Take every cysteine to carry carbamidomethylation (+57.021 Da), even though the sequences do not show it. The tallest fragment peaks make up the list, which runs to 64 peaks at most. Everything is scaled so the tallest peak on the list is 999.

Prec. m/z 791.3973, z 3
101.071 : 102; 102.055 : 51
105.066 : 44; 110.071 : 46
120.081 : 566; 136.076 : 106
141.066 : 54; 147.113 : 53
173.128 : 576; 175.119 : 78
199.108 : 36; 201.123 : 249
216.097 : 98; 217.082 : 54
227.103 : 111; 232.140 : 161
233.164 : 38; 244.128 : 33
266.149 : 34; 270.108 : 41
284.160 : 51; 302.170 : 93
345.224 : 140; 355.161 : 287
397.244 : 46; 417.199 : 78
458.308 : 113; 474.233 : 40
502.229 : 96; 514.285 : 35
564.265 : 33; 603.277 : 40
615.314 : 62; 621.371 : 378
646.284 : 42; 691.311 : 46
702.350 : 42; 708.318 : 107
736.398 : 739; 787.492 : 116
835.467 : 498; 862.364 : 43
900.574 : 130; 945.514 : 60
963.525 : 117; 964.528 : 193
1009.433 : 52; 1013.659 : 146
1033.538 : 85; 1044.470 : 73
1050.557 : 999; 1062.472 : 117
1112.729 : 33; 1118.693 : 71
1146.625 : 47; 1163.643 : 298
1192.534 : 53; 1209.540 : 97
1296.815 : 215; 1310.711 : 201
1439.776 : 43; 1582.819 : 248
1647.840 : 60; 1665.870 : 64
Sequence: SITDFGSPEQFLSQVDYLLGR
Est. probability: 99%
PTMs: none; Chemical formula: C107H162N26O35; Theoretical neutral mass: 2371.1696 Da; Mass error: +0.2 ppm; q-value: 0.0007; Observed mass: 2371.170 Da
Peak identities: 101.071 is imm. Q; 102.055 is imm. E; 120.081 is imm. F; 136.076 is imm. Y; 173.128 is a2; 175.119 is y1; 199.108 is internal PE-CO; 201.123 is b2; 216.097 is internal SQ; 217.082 is internal TD; 227.103 is internal PE; 232.140 is y2; 284.160 is b3-H2O; 302.170 is b3; 345.224 is y3; 355.161 is internal PEQ; 417.199 is b4; 458.308 is y4; 502.229 is internal PEQF; 564.265 is b5; 603.277 is b6-H2O; 615.314 is internal PEQFL; 621.371 is y5; 702.350 is internal PEQFLS; 708.318 is b7; 736.398 is y6; 835.467 is y7; 945.514 is y8-H2O; 963.525 is y8; 1033.538 is y9-NH3; 1044.470 is b10-H2O; 1050.557 is y9; 1062.472 is b10; 1163.643 is y10; 1209.540 is b11; 1310.711 is y11; 1647.840 is y14-NH3

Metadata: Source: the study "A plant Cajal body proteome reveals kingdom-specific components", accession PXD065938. The sample was obtained from Nicotiana benthamiana. Peptides were produced with trypsin as the protease. Fragment peaks have been charge-reduced to 1+ wherever their charge could be determined.